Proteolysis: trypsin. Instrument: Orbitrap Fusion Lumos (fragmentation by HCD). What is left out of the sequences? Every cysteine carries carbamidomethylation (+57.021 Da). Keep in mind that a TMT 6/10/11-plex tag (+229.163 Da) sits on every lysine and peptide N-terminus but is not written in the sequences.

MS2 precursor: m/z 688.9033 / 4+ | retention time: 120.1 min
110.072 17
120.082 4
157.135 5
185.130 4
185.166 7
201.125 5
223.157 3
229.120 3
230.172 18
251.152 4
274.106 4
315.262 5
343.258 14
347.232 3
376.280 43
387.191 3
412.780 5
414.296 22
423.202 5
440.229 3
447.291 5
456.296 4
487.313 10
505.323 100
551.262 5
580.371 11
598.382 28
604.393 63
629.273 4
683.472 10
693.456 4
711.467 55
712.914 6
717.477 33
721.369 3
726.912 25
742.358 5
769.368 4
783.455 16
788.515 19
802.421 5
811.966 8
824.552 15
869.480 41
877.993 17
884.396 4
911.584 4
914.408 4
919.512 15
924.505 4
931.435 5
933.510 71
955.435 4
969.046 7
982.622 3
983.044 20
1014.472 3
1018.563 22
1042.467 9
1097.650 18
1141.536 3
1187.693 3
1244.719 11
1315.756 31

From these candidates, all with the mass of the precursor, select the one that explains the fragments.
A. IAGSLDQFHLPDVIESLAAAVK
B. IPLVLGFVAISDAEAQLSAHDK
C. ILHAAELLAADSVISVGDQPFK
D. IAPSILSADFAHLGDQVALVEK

D; IAPSILSADFAHLGDQVALVEK. Matched b and y ions stand at 3 for A, 2 for B, 2 for C and 23 for D.

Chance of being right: 99%
Peak assignments: 110.072 = Imm-H, 120.082 = Imm-F, 157.135 = AL-CO internal, 185.130 = AL internal, 201.125 = SI internal, 223.157 = HL-CO internal, 229.120 = VE internal, 230.172 = tag ion, 251.152 = HL internal, 274.106 = SAD internal, 315.262 = a1, 343.258 = b1, 376.280 = y1, 387.191 = LSAD internal, 414.296 = b2, 423.202 = HLGD internal, 487.313 = y2-H2O, 505.323 = y2, 580.371 = b4-H2O, 598.382 = b4, 604.393 = y3, 683.472 = a5, 693.456 = b5-H2O, 711.467 = b5, 717.477 = y4, 726.912 = b12²⁺, 783.455 = b13²⁺, 788.515 = y5, 811.966 = b14²⁺, 824.552 = b6, 869.480 = b15²⁺, 911.584 = b7, 924.505 = b16-H2O²⁺, 933.510 = b16²⁺, 982.622 = b8, 983.044 = b17²⁺, 1018.563 = b18²⁺, 1097.650 = b9, 1187.693 = y9, 1244.719 = b10, 1315.756 = b11